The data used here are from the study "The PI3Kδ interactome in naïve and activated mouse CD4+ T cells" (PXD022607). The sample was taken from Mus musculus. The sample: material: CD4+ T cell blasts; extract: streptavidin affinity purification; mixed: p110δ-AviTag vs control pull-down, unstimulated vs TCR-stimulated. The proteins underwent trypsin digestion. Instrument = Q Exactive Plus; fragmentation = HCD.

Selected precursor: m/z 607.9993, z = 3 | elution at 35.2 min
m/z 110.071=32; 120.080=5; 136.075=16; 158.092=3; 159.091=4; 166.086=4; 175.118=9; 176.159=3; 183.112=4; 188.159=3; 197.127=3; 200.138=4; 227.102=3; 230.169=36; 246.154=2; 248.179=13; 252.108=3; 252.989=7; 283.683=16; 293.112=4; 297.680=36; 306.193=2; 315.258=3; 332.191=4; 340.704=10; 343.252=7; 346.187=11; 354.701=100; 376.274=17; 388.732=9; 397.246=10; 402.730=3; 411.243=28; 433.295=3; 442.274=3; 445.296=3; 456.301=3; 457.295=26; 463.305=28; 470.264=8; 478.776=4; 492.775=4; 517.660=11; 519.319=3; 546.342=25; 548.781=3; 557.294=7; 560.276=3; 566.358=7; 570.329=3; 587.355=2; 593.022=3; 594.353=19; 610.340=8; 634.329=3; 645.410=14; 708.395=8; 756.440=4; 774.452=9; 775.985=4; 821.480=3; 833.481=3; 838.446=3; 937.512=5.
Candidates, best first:
1. [TMT6plex]-LNHNLYEVM[Oxidation]SK[TMT6plex] (very strong)
PTMs: a TMT 6/10/11-plex tag on the N-terminus, oxidation on M9 and a TMT 6/10/11-plex tag on K11
Precursor error: -5.5 ppm
Intensity explained: 73%
Backbone bonds with an ion: 10 of 10
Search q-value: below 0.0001
Protein's organism: Mus musculus
Observed mass: 1820.976 Da
Order taken from the database: none
Marked peaks: {"376.274": "y1", "463.305": "y2", "610.340": "y3", "838.446": "y5", "343.252": "b1", "457.295": "b2", "594.353": "b3", "297.680": "b3++", "708.395": "b4", "354.701": "b4++", "821.480": "b5", "411.243": "b5++", "492.775": "b6++", "557.294": "b7++", "445.296": "y2-H2O", "546.342": "y3-CH4SO", "645.410": "y4-CH4SO", "774.452": "y5-CH4SO", "937.512": "y6-CH4SO", "346.187": "b4-NH3++", "402.730": "b5-NH3++", "548.781": "b7-NH3++", "315.258": "a1", "566.358": "a3", "252.108": "internal-NH", "293.112": "internal-YE", "110.071": "H immonium", "136.075": "Y immonium", "230.169": "cleaved tag"}